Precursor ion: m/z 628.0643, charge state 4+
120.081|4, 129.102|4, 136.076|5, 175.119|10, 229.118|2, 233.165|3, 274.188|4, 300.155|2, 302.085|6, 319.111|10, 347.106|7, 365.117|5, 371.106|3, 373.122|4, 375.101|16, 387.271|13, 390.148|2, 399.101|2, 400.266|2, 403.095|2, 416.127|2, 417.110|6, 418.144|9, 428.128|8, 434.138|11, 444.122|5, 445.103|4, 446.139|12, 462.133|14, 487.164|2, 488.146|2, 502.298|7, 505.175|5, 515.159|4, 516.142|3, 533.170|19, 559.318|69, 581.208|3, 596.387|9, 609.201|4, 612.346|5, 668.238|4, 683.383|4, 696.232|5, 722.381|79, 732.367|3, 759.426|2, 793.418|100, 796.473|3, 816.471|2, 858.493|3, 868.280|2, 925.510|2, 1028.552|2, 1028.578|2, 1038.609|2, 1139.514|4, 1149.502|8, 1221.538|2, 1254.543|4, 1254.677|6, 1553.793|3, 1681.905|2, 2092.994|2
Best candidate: IFGVADSEHPALDEPDGYPVKPR - 90%
Intensity explained: 8%
Backbone bonds with an ion: 7 of 22
Measured neutral mass: 2508.228 Da
Order not fixed by the main ion series: I1-V4, A5-H9, P10-E14, P15-D16, G17-Y18, P19-V20, K21-P22
Peak annotations: 120.081 is immonium F | 136.076 is immonium Y | 175.119 is y1 | 233.165 is a2 | 400.266 is y3 | 596.387 is y5 | 816.471 is y7 | 1028.552 is y9 | 1553.793 is y14 | 2092.994 is y19

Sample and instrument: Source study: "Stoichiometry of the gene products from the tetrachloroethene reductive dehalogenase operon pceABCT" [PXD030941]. The digesting enzyme was trypsin. Instrument of acquisition: Orbitrap Exploris 480.